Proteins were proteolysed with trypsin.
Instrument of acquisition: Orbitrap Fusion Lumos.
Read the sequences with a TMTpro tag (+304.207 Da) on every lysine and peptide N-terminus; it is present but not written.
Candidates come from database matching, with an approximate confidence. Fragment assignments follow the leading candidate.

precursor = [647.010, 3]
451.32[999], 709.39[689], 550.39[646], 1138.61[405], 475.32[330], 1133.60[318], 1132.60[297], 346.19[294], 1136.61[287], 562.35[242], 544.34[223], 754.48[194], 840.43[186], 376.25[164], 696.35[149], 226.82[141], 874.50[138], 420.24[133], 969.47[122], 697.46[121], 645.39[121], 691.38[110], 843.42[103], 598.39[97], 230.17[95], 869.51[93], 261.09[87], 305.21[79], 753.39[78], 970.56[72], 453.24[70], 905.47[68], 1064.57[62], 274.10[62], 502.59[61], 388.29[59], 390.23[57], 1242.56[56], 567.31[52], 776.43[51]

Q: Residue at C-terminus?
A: Lysine, written K.

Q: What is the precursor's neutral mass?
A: 1938.008 Da, the result of (m/z minus 1.00728) times 3.

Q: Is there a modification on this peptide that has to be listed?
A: Yes, as follows: oxidation on M4.

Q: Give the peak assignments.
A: 261.09 (int ME) | 274.10 (int TDG) | 305.21 (cleaved tag) | 376.25 (b1) | 451.32 (y1) | 475.32 (b2) | 544.34 (b3-H2O) | 550.39 (y2) | 562.35 (b3) | 645.39 (b4-CH4SO) | 691.38 (b4-H2O) | 697.46 (y3) | 709.39 (b4) | 754.48 (y4) | 776.43 (b5-CH4SO) | 840.43 (b5) | 869.51 (y5) | 905.47 (b6-CH4SO) | 969.47 (b6) | 1242.56 (b9)

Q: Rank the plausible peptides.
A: {"AVSM[Oxidation]METDGFVK": "99%"}